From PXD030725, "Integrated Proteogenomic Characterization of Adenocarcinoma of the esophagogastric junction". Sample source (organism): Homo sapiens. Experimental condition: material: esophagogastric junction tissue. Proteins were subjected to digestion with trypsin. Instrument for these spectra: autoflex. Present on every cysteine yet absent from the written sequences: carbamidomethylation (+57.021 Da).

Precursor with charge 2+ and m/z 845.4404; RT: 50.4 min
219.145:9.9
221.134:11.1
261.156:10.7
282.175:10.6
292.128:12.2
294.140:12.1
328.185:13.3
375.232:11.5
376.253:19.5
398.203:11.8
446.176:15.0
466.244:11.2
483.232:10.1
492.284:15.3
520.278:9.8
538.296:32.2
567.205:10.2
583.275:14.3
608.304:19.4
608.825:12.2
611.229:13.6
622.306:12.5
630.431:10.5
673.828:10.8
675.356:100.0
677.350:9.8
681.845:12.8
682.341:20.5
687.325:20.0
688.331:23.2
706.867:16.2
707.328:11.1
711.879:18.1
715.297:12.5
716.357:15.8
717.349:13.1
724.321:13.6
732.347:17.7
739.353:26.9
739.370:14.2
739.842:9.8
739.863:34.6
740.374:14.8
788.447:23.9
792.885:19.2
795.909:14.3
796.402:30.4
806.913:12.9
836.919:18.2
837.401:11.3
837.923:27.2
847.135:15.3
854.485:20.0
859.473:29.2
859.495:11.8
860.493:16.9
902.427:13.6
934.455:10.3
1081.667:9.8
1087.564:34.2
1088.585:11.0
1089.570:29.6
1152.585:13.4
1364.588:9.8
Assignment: VLDFQNNAIHYISR
Confidence: 0.99
Modified residues: none; Chemical formula: C76H116N22O22; Calculated monoisotopic mass: 1688.8635 Da; Precursor mass error: +1.7 ppm; Cleavages seen: 11 of 13; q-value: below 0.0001
What each peak is:
219.145:9.9 = ?
221.134:11.1 = ?
261.156:10.7 = ?
282.175:10.6 = ?
292.128:12.2 = ?
294.140:12.1 = ?
328.185:13.3 = b3+
375.232:11.5 = y3+
376.253:19.5 = ?
398.203:11.8 = ?
446.176:15.0 = ?
466.244:11.2 = ?
483.232:10.1 = ?
492.284:15.3 = ?
520.278:9.8 = y4-H2O+
538.296:32.2 = y4+
567.205:10.2 = ?
583.275:14.3 = ?
608.304:19.4 = y10++
608.825:12.2 = ?
611.229:13.6 = ?
622.306:12.5 = ?
630.431:10.5 = ?
673.828:10.8 = ?
675.356:100.0 = y5+
677.350:9.8 = ?
681.845:12.8 = y11++
682.341:20.5 = y11++ isotope
687.325:20.0 = ?
688.331:23.2 = ?
706.867:16.2 = ?
707.328:11.1 = ?
711.879:18.1 = ?
715.297:12.5 = ?
716.357:15.8 = ?
717.349:13.1 = b6+
724.321:13.6 = ?
732.347:17.7 = ?
739.353:26.9 = ?
739.370:14.2 = y12++
739.842:9.8 = ?
739.863:34.6 = ?
740.374:14.8 = ?
788.447:23.9 = y6+
792.885:19.2 = ?
795.909:14.3 = y13++
796.402:30.4 = ?
806.913:12.9 = ?
836.919:18.2 = parent-NH3++
837.401:11.3 = ?
837.923:27.2 = ?
847.135:15.3 = ?
854.485:20.0 = ?
859.473:29.2 = y7+
859.495:11.8 = ?
860.493:16.9 = ?
902.427:13.6 = b8+
934.455:10.3 = ?
1081.667:9.8 = ?
1087.564:34.2 = y9+
1088.585:11.0 = ?
1089.570:29.6 = ?
1152.585:13.4 = b10+
1364.588:9.8 = ?